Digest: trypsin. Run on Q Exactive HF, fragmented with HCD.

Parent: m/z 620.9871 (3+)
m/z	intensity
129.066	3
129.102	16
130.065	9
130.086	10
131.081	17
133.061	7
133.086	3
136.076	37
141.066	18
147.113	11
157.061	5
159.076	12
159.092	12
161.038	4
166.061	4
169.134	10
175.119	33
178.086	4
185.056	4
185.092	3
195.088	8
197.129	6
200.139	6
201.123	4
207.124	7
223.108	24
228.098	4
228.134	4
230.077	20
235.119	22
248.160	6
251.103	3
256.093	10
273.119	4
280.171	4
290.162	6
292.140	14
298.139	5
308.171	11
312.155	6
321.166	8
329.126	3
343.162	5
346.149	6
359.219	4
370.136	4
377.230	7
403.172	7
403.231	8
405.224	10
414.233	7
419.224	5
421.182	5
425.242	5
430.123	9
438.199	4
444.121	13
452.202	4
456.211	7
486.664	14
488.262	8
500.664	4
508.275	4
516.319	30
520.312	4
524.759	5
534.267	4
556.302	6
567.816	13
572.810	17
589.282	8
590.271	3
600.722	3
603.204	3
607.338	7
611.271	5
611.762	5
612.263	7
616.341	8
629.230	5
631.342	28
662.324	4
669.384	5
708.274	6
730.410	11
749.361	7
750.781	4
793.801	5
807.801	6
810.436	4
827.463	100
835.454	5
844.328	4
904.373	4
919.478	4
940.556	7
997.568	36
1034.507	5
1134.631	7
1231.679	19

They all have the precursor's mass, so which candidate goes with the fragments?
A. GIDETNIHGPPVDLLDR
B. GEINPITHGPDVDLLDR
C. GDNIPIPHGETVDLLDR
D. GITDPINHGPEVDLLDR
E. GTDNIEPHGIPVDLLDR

Answer: E (GTDNIEPHGIPVDLLDR). Matching the b and y ions to the spectrum gives 10 for A, 6 for B, 5 for C, 5 for D and 14 for E.

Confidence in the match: near certain
Peak assignments: 827.463 y7, 997.568 y9, 175.119 y1, 516.319 y4, 631.342 y5, 235.119 int(PH), 230.077 int(DN), 1231.679 y11, 141.066 b2-H2O, 131.081 a2, 292.140 int(PHG), 567.816 y10++, 159.076 b2, 730.410 y6, 308.171 int(HGI), 256.093 b3-H2O, 405.224 int(PHGI), 169.134 int(PV-CO), 616.341 y11++, 195.088 int(HG), 403.231 y3, 207.124 int(PH-CO), 940.556 y8, 414.233 y7++, 612.263 b6-H2O, 607.338 y11-H2O++, 1134.631 y10, 312.155 int(PVD), 200.139 int(NI-CO), 197.129 int(PV), 425.242 int(IPVD), 343.162 int(DNI), 421.182 int(EPHG), 228.134 int(NI), 810.436 y7-NH3, 273.119 y2-NH3, 452.202 b9-H2O++, 904.373 b9-NH3, 370.136 b4-H2O